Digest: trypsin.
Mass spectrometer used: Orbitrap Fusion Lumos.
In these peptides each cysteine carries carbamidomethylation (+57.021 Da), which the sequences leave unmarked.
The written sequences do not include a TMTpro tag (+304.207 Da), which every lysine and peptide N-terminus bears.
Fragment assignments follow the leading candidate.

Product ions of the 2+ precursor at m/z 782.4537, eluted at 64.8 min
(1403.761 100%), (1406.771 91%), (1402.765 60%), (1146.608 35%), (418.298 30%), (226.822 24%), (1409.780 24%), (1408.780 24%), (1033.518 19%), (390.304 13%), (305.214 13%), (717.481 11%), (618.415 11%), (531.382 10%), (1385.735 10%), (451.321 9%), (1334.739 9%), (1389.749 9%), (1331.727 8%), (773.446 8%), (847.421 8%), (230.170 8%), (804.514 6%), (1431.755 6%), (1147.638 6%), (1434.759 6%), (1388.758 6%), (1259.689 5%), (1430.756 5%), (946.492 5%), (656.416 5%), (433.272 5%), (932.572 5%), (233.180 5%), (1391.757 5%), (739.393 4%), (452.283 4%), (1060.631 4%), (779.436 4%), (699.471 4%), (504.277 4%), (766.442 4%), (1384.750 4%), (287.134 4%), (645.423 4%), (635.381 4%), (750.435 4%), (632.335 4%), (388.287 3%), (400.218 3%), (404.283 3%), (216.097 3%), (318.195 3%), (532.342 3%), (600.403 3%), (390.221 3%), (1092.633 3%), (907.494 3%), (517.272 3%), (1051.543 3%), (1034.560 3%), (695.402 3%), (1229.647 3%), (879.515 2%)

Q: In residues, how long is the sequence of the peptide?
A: 11 amino acid residues.

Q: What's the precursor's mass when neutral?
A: By the relation M = (m/z − 1.00728) × 2, M is 1562.893 Da.

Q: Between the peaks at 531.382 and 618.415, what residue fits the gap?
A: For a gap of 87.033, the match is serine (S), with residue mass 87.032.

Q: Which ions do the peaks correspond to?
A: 504.277 [y_4]; 632.335 [y_5 +Q]; 847.421 [y_7 +SQ]; 946.492 [y_8 +V]; 1033.518 [y_9 +S]; 1146.608 [y_10 +L]; 418.298 [b_1 +I]; 531.382 [b_2 +L]; 618.415 [b_3 +S]; 717.481 [b_4 +V]; 804.514 [b_5 +S]; 932.572 [b_6 +Q]; 1060.631 [b_7 +Q]; 287.134 [y_2-NH3]; 400.218 [y_3-NH3]; 600.403 [b_3-H2O]; 699.471 [b_4-H2O]; 390.304 [a_1]; 773.446 [precursor-H2O(2+)]; 305.214 [whole tag]

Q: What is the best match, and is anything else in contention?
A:
* ILSVSQQSLER (very high)